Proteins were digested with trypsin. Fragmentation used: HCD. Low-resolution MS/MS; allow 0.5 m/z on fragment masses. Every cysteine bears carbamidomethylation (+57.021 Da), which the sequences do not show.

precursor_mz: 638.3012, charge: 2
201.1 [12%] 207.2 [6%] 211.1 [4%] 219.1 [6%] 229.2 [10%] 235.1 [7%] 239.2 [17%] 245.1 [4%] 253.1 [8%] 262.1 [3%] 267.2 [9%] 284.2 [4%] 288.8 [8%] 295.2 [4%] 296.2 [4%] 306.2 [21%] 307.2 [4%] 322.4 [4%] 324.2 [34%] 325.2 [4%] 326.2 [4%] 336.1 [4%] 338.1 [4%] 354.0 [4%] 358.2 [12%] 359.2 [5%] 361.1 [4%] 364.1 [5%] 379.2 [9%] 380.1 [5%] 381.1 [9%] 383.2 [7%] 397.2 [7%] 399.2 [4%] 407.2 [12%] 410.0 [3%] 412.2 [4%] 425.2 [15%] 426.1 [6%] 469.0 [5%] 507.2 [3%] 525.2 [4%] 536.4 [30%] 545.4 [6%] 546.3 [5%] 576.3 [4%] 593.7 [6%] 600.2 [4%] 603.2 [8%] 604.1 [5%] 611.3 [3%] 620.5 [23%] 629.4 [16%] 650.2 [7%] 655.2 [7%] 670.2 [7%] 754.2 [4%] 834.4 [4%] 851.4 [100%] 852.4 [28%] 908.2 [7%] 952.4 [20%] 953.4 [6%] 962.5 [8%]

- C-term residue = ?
  It is arginine (R).

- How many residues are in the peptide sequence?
  Residue count: 10.

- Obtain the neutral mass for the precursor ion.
  Neutral mass = 2 × (m/z − 1.00728) = 1274.588 Da.

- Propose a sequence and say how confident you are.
  ADHTPVWYMR
Confidence: firm

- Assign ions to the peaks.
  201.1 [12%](unassigned) 207.2 [6%](unassigned) 211.1 [4%](unassigned) 219.1 [6%](unassigned) 229.2 [10%](unassigned) 235.1 [7%](unassigned) 239.2 [17%](unassigned) 245.1 [4%](unassigned) 253.1 [8%](unassigned) 262.1 [3%](unassigned) 267.2 [9%](unassigned) 284.2 [4%](unassigned) 288.8 [8%](unassigned) 295.2 [4%](unassigned) 296.2 [4%](unassigned) 306.2 [21%](y2+) 307.2 [4%](unassigned) 322.4 [4%](unassigned) 324.2 [34%](b3+) 325.2 [4%](unassigned) 326.2 [4%](unassigned) 336.1 [4%](unassigned) 338.1 [4%](unassigned) 354.0 [4%](unassigned) 358.2 [12%](unassigned) 359.2 [5%](unassigned) 361.1 [4%](unassigned) 364.1 [5%](unassigned) 379.2 [9%](unassigned) 380.1 [5%](unassigned) 381.1 [9%](unassigned) 383.2 [7%](unassigned) 397.2 [7%](a4+) 399.2 [4%](unassigned) 407.2 [12%](b4-H2O+) 410.0 [3%](unassigned) 412.2 [4%](unassigned) 425.2 [15%](b4+) 426.1 [6%](b4+ M+1) 469.0 [5%](unassigned) 507.2 [3%](unassigned) 525.2 [4%](unassigned) 536.4 [30%](y8-H2O++) 545.4 [6%](unassigned) 546.3 [5%](unassigned) 576.3 [4%](unassigned) 593.7 [6%](unassigned) 600.2 [4%](unassigned) 603.2 [8%](unassigned) 604.1 [5%](unassigned) 611.3 [3%](unassigned) 620.5 [23%](unassigned) 629.4 [16%](precursor-H2O++) 650.2 [7%](unassigned) 655.2 [7%](y4+) 670.2 [7%](unassigned) 754.2 [4%](y5+) 834.4 [4%](y6-NH3+) 851.4 [100%](y6+) 852.4 [28%](y6+ M+1) 908.2 [7%](unassigned) 952.4 [20%](y7+) 953.4 [6%](y7+ M+1) 962.5 [8%](unassigned)

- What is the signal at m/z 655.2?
  That peak, m/z 655.2, is y4+: the last 4 residues (WYMR), charge 1+.

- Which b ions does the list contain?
  b3 and b4.